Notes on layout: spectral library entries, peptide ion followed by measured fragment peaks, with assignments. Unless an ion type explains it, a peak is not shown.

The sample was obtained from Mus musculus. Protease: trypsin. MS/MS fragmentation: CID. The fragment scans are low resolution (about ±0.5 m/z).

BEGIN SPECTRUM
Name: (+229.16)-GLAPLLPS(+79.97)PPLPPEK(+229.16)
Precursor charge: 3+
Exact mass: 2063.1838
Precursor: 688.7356
635.81 | 999 = y9++
794.33 | 748 = b6
350.25 | 372 = y4++
586.85 | 319 = y9-H3PO4++ or y8++
699.23 | 181 = y4
795.42 | 153 = b6 iso1
1365.58 | 102 = b11
618.25 | 99 = b10-H2O++ or b10-NH3++
529.26 | 85 = b9-H3PO4++
634.49 | 73 = b11-H3PO4++
503.88 | 67 = y7++
909.25 | 60 = y6
700.39 | 57 = y4 iso1
602.19 | 47 = y3
301.76 | 39 = y3++
END SPECTRUM
Match confidence: firm